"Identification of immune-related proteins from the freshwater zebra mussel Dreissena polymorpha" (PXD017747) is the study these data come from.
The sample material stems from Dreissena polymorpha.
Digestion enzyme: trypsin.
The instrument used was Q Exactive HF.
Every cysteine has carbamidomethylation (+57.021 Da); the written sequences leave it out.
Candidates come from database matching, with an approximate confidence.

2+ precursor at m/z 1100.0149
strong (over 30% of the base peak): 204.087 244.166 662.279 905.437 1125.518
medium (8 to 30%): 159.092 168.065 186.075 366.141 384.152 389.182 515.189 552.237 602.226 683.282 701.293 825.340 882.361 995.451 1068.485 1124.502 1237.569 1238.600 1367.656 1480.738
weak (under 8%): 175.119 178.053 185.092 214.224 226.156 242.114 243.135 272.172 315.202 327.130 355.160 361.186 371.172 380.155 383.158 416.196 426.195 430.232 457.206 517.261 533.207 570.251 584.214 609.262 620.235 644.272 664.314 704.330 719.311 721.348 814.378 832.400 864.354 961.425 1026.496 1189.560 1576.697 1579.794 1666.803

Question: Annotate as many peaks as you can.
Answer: int(PS) (185.09); y2-H2O (226.16); int(PSG) (242.11); int(IE) (243.14); y2 (244.17); b4-H2O (327.13); b5-H2O (384.15); int(PSGF) (389.18); y4 (430.23); b6-H2O (515.19); y5 (517.26); b6 (533.21); b7-H2O (602.23); b7 (620.24); b8-H2O (701.29); y7-NH3 (704.33); b8 (719.31); y7 (721.35); b9-H2O (814.38); b9 (832.40); y9 (905.44); b10 (961.43); y21-H2O++ (1026.50); y10 (1068.49); y11 (1125.52); y12 (1238.60); y13 (1367.66); y14 (1480.74); y15 (1579.79); y16 (1666.80)

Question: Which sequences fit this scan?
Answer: {"EGASGMSVIEIGYPSGFSADPK": 0.99}